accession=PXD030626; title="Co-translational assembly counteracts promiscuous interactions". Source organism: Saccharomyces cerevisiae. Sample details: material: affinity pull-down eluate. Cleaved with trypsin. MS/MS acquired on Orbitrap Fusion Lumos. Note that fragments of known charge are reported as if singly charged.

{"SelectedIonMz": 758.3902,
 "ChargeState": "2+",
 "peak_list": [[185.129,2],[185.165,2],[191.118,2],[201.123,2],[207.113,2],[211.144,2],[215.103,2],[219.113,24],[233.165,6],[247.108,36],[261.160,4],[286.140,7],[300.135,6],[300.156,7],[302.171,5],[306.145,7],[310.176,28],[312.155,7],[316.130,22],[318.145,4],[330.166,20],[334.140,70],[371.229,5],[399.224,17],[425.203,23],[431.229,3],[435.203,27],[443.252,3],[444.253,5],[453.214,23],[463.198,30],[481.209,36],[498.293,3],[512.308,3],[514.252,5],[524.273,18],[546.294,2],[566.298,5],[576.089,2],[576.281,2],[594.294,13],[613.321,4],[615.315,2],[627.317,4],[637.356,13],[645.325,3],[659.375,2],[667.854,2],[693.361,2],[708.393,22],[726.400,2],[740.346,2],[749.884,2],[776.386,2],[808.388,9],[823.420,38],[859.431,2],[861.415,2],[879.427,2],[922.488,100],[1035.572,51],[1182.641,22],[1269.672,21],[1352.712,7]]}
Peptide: [Delta:H(2)C(2)]-YGSFIVDALVDYK (prob. 70%)
Neutral mass: 1514.766 Da
Ion assignments:
internal AL	185.129
internal VD	215.103
a2	219.113
internal FI-CO	233.165
b2	247.108
internal FI	261.160
internal VDA	286.140
internal DAL	300.156
a3	306.145
y2	310.176
b3-H2O	316.130
b3	334.140
internal IVDA	399.224
y3	425.203
a4	453.214
b4-H2O	463.198
b4	481.209
y4	524.273
a5	566.298
b5-H2O	576.281
b5	594.294
y5	637.356
b6	693.361
y6	708.393
precursor-NH3 2+	749.884
b7	808.388
y7	823.420
b8-H2O	861.415
b8	879.427
y8	922.488
y9	1035.572
y10	1182.641
y11	1269.672